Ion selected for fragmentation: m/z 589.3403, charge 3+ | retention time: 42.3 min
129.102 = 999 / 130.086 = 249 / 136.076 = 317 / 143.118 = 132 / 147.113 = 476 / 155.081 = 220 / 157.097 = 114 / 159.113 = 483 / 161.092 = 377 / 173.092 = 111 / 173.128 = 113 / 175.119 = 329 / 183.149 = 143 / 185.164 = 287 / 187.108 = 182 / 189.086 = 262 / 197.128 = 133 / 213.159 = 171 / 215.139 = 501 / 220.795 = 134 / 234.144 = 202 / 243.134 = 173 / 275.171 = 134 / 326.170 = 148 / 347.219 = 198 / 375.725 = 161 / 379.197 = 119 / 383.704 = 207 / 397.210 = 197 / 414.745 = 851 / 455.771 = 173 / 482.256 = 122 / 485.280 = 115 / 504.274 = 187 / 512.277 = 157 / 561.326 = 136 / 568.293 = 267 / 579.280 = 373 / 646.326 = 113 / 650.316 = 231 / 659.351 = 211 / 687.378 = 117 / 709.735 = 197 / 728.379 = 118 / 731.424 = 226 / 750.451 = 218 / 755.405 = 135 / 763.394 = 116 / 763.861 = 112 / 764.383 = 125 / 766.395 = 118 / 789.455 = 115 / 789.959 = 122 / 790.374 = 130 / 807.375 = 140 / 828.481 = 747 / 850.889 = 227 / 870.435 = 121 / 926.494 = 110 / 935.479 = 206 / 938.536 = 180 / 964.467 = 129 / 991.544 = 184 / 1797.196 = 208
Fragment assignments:
129.102  y1-H2O
130.086  y1-NH3
147.113  y1
161.092  a2
189.086  b2
215.139  y4-NH3++
234.144  y2
414.745  y8++
561.326  y5
728.379  b7
731.424  y7
789.455  y15++
789.959  y15++ M+1
828.481  y8
938.536  b9
Sequences that fit:
- TSGPEKKPIPGIDVLSK (good)
Molecular formula: C79H136N20O25
Matched intensity: 39%
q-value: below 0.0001
Protein match: Tyrosine-protein phosphatase non-receptor type 13 (PTPN13, Q12923)
Species: Homo sapiens
Precursor neutral mass: 1764.999 Da
Residues whose order the peaks leave open: T1-S2, G3-K7, P8-I9, G11-I12, D13-L15

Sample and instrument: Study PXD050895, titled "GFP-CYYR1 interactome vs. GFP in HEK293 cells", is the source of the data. The sample was prepared from Homo sapiens. The sample: strain: HEK293; material: cell lysate; extract: GFP-Trap affinity pull-down. The digestion used trypsin. These are HCD spectra acquired on Q Exactive HF-X.